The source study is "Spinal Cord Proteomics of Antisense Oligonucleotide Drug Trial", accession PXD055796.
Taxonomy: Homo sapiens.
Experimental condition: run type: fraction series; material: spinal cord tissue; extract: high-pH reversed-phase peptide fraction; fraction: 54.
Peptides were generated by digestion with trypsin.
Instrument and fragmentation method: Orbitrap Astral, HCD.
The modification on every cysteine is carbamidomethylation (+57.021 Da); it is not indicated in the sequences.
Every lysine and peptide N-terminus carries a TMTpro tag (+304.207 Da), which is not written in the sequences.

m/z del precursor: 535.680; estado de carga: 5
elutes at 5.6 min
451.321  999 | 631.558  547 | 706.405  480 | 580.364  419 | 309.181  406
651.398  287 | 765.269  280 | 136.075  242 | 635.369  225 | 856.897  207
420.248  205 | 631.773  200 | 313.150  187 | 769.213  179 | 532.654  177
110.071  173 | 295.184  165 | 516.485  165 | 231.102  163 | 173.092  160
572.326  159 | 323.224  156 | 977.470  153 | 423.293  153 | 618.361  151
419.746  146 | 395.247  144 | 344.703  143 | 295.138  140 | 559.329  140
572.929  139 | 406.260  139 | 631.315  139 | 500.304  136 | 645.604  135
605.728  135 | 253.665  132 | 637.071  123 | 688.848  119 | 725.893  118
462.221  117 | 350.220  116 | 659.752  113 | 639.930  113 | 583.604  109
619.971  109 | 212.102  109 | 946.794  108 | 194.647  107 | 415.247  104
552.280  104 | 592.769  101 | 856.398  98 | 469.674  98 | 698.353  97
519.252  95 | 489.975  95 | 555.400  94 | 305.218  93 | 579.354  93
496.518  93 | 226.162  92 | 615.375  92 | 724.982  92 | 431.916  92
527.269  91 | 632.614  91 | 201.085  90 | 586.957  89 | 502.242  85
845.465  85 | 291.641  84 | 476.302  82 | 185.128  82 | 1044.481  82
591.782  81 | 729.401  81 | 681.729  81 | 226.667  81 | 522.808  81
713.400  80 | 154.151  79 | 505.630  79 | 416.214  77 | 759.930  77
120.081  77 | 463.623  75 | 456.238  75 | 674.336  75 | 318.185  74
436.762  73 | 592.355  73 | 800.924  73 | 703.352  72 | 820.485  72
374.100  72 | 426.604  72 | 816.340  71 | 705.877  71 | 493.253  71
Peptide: TQTAIASEDM(+15.99)PNTLTEAEK
Confidence in the match: 0.90
Chemical formula: C100[13C]14H190N24[15N]4O42S
Calculated monoisotopic mass: 2673.3664 Da
Share of listed intensity explained: 19%
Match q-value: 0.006
Residues the ladder does not order: Q2-T3, I5-E16
Explained peaks: [(451.321, "y1"), (226.162, "y1^2"), (580.364, "y2"), (651.398, "y3"), (406.260, "b1"), (635.369, "b3"), (706.405, "b4")]